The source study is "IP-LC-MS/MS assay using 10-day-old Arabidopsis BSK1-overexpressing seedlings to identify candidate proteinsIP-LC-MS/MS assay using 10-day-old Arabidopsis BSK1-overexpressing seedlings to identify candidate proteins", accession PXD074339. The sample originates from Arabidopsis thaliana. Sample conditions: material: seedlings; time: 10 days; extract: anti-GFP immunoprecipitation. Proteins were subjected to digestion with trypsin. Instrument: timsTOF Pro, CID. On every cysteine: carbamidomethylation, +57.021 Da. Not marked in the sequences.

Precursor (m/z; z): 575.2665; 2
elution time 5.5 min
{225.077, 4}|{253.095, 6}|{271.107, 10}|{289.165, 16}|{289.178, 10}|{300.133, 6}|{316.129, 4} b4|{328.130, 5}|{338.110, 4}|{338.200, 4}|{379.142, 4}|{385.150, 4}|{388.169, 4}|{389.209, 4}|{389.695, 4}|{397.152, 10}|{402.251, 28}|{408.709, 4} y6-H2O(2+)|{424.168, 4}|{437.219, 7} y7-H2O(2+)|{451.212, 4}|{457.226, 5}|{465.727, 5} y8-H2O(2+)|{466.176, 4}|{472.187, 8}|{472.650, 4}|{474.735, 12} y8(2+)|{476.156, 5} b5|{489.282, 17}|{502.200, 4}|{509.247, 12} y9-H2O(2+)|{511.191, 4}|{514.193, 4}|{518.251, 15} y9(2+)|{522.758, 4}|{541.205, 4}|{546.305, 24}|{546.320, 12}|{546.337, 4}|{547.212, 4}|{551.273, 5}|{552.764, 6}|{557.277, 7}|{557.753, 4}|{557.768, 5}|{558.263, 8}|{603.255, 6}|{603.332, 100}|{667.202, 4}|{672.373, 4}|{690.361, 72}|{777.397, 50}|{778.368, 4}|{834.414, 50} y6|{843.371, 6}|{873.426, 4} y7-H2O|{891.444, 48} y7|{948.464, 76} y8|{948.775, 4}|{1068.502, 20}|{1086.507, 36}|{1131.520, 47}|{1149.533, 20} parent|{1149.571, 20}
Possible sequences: {"NSGGCEIEKR": "near certain"}
Precursor error: -5.2 ppm; Bonds covered: 5 of 9; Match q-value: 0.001; Order not fixed by the main ion series: E6-R10